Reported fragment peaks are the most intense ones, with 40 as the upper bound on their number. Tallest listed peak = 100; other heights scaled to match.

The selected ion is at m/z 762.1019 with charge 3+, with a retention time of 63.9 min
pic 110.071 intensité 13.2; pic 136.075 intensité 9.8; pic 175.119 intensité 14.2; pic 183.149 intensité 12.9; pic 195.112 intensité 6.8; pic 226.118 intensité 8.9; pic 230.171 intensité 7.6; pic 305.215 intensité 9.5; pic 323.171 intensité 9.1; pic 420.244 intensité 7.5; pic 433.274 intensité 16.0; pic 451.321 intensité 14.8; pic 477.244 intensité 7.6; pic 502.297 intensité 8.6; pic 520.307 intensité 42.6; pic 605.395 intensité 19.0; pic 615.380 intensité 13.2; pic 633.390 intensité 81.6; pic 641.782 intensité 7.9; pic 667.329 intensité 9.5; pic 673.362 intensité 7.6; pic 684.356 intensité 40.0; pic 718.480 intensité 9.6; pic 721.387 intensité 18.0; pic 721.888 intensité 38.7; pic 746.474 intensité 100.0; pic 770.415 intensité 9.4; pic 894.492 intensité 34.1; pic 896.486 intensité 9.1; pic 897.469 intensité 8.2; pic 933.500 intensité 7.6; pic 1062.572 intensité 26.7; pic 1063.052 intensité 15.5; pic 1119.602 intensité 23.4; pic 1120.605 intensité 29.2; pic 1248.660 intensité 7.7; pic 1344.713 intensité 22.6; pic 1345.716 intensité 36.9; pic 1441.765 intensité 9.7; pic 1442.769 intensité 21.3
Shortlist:
- (+304.21)-QSILPPPQGPAPIPFQHR, probability 0.99
Calculated mass: 2283.2813 Da; Error: +1.1 ppm; Intensity explained: 77%; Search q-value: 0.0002; Protein's organism: Homo sapiens; Neutral mass: 2283.284 Da; Residues whose order the peaks leave open: P7-Q8, P10-A11, P12-I13, P14-H17
Labelled peaks:
746.474 b_4
633.390 b_3
520.307 b_2
684.356 y_5
1345.716 y_12 isotope
894.492 y_7
1120.605 y_10 isotope
1062.572 y_9
1119.602 y_10
1344.713 y_12
605.395 a_3
721.387 y_13++
433.274 b_1
175.119 y_1
110.071 immonium H
615.380 b_3-H2O
1441.765 y_13
718.480 a_4
667.329 y_5-NH3
305.215 intact tag
323.171 PPQ internal
226.118 PQ internal
502.297 b_2-H2O
477.244 PPPQG internal
195.112 PP internal

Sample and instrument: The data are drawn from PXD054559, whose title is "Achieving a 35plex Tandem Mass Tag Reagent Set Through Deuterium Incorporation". Origin (species): Homo sapiens. Sample details: material: cells. The protease used was trypsin. The fragments were produced by HCD.